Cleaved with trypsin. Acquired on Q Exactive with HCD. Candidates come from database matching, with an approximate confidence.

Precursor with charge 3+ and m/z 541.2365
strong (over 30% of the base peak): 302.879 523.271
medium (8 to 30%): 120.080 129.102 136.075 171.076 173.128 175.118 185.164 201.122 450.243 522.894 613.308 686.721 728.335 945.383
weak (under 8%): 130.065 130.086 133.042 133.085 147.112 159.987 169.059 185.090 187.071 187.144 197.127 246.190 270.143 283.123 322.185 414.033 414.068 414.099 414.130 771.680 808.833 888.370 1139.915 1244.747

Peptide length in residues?
13 amino acid residues.

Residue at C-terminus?
Arginine, written R.

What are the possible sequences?
VTSLM(ox)EGC(cam)DYQFR
Estimated probability: 99%

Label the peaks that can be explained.
120.080 [imm(F)]; 133.042 [imm(C(cam))]; 136.075 [imm(Y)]; 173.128 [a2]; 175.118 [y1]; 201.122 [b2]; 270.143 [b3-H2O]; 322.185 [y2]; 450.243 [y3]; 613.308 [y4]; 728.335 [y5]; 888.370 [y6]; 945.383 [y7]